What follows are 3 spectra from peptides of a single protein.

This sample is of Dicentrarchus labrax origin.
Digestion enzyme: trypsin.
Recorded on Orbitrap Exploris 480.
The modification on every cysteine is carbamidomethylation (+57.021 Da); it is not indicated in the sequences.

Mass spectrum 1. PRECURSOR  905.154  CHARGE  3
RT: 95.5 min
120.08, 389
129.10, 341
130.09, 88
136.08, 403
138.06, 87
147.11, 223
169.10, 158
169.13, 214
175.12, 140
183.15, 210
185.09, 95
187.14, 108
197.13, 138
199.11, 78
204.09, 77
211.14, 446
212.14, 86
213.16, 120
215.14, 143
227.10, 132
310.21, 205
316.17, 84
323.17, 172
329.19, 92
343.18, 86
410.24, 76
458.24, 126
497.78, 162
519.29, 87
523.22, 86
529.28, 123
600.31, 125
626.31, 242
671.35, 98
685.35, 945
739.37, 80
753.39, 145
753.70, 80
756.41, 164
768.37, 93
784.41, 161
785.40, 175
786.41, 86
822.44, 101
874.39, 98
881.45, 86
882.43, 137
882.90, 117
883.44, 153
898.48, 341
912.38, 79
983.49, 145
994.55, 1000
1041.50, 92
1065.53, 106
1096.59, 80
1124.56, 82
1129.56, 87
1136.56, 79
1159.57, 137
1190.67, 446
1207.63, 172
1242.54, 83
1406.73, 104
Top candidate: AAPAFAAANIPAIQTDPVPLVPVCPGR
Confidence: confident, 99%
Matched peaks: 994.55 y9, 685.35 y6, 211.14 int IP, 1190.67 y11, 120.08 imm F, 898.48 b10, 626.31 int PAIQTD, 169.13 int PV-CO, 183.15 int IP-CO, 310.21 int VPL, 785.40 b9, 497.78 y9++, 784.41 y7, 169.10 int AP, 175.12 y1, 197.13 int PV, 458.24 b5, 600.31 b7, 529.28 b6, 213.16 int LV, 671.35 b8, 768.37 b9-NH3, 329.19 y3, 343.18 y6++, 881.45 b10-NH3, 212.14 a3, 316.17 int PAF

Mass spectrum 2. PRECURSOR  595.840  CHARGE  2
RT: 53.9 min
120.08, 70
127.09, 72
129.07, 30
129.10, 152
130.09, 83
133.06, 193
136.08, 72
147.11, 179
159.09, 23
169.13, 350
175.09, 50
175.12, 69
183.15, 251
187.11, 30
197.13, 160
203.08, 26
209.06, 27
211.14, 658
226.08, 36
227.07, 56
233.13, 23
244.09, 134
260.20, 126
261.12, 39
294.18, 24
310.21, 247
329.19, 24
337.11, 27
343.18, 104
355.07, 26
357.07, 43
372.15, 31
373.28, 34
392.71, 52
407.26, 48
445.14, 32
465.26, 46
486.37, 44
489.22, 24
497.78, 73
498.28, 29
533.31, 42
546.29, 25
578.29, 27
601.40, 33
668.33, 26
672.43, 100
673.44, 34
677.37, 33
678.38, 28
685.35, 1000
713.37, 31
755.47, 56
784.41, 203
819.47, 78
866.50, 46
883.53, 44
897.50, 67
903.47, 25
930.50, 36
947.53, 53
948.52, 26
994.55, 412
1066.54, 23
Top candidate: PVPLVPVCPGR
Confidence: confident, 99%
Matched peaks: 685.35 y6, 211.14 int PL, 994.55 y9, 169.13 a2, 183.15 int PL-CO, 310.21 int VPL, 784.41 y7, 197.13 b2, 343.18 y6++, 497.78 y9++, 175.12 y1, 897.50 y8, 392.71 y7++, 407.26 b4, 668.33 y6-NH3, 329.19 y3, 294.18 b3

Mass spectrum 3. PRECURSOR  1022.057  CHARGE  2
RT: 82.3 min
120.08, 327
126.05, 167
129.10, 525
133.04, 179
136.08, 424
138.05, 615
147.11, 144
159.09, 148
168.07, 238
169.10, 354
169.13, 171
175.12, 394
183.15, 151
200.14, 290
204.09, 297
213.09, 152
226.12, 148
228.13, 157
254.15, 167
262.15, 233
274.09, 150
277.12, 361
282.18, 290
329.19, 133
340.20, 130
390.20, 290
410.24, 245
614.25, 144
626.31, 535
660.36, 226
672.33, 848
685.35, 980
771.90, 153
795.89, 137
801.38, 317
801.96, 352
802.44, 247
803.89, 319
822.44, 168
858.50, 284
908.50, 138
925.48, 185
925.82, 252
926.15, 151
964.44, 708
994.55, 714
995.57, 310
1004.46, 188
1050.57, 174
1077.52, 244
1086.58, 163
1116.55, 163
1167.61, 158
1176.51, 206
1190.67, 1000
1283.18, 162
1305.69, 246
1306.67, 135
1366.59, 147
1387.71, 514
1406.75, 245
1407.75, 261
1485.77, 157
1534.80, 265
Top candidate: NIPAIQTDPVPLVPVCPGR
Confidence: confident, 99%
Matched peaks: 1190.67 y11, 685.35 y6, 994.55 y9, 626.31 int PAIQTD, 175.12 y1, 200.14 a2, 282.18 int IPA, 1534.80 y14, 1407.75 y13 iso1, 1305.69 y12, 410.24 int PAIQ, 1406.75 y13, 133.04 imm C(cam), 228.13 b2, 908.50 y17++, 329.19 y3

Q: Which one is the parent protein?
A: Cystatin fetuin-A-type domain-containing protein (A0A8C4HHJ3).

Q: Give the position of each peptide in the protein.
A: AAPAFAAANIPAIQTDPVPLVPVCPGR (320-346), NIPAIQTDPVPLVPVCPGR (328-346), PVPLVPVCPGR (336-346).

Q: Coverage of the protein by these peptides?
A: The covered part amounts to 27 of 350 residues (8%).